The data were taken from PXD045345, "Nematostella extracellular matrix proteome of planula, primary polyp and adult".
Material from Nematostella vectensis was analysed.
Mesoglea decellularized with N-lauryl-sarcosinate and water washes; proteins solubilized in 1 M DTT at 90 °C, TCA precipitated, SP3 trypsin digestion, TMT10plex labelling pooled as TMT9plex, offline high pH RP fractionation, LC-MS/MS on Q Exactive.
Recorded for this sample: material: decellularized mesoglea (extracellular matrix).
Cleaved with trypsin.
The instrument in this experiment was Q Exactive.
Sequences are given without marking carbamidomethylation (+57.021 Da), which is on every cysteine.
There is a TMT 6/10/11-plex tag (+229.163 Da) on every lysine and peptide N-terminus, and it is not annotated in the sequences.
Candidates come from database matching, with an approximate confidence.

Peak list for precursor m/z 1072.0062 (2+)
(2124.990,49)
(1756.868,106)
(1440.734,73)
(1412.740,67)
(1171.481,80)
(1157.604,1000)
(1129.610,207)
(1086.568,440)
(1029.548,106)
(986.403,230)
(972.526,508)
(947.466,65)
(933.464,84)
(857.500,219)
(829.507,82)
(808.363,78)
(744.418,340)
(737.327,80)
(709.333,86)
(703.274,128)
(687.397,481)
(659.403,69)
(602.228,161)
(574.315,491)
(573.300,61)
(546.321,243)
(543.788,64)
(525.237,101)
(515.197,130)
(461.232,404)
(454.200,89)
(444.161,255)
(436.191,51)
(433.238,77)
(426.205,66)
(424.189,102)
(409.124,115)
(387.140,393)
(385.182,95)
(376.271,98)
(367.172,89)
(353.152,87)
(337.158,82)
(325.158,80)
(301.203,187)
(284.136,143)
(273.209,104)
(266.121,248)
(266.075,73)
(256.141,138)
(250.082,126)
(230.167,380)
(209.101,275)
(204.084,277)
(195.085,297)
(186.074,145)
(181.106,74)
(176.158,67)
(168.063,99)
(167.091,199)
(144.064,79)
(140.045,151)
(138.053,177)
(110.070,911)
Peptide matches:
- ACIIGLDGGAPWTSAGHAC, 0.99
PTMs: only the fixed ones
Chemical formula: C89[13C]4H144N25[15N]O28S2
Cleavages seen: 16 of 18
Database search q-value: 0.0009
Protein match: Profilin (NEMVEDRAFT_v1g246711, A7SQ65)
Position in protein: 26-44
Observed mass: 2141.998 Da
Specificity: one end was not made by the enzyme
Explained peaks: 1157.604 is b10, 110.070 is immonium H, 972.526 is b7, 574.315 is b3, 687.397 is b4, 1086.568 is b9, 461.232 is b2, 387.140 is y3, 230.167 is intact tag, 744.418 is b5, 195.085 is internal GH, 209.101 is internal HA, 444.161 is y4, 266.121 is internal AGH, 546.321 is a3, 986.403 is y9, 857.500 is b6, 1129.610 is a10, 167.091 is internal GH-CO, 301.203 is b1, 602.228 is y6, 284.136 is internal PW, 256.141 is internal PW-CO, 515.197 is y5, 703.274 is y7, 250.082 is y2, 1756.868 is b16, 1029.548 is b8, 273.209 is a1, 385.182 is internal PWT, 367.172 is internal PWT-H2O, 353.152 is internal SAGH, 829.507 is a6, 337.158 is internal AGHA, 1171.481 is y12, 433.238 is a2, 181.106 is internal HA-CO, 1440.734 is b12, 659.403 is a4, 1412.740 is a12, 947.466 is b17++